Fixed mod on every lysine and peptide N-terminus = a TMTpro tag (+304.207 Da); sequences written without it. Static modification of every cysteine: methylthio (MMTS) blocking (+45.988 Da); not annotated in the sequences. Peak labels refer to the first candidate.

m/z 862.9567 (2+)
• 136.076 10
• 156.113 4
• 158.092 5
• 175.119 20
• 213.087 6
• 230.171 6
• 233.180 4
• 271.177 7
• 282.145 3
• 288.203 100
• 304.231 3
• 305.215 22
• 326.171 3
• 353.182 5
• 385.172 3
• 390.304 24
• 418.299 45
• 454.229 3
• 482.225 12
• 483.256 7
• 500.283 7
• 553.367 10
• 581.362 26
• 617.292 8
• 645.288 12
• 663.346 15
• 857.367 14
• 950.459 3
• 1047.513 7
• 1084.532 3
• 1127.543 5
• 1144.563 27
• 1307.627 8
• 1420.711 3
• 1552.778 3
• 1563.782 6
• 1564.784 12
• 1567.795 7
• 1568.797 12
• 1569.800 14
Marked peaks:
175.12	y1 +R
288.20	y2 +L
500.28	y4 +PD
663.35	y5 +Y
950.46	y8 +SAE
1047.51	y9 +P
1144.56	y10 +P
1307.63	y11 +Y
418.30	b1 +L
581.36	b2 +Y
158.09	y1-NH3
271.18	y2-NH3
483.26	y4-NH3
1127.54	y10-NH3
390.30	a1
553.37	a2
213.09	PD internal
282.15	PPS internal
326.17	PDL internal
353.18	PPSA internal
385.17	PSAE internal
482.23	PPSAE internal
645.29	PPSAEY internal
136.08	Y immonium
305.22	whole tag
Candidate peptides:
1. LYPPSAEYPDLR (0.99)
Precursor error: -6.8 ppm
Bonds covered: 8 of 11
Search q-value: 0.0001
Protein: Creatine kinase U-type, mitochondrial (CKMT1A, P12532)
Location: 46-57
Organism: Homo sapiens
Measured neutral mass: 1723.899 Da

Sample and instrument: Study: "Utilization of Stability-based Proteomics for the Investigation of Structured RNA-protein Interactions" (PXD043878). Species: Homo sapiens. Sample conditions: strain: LNCaP; material: nuclear lysate. Digest: trypsin. Instrument: Orbitrap Exploris 480, HCD.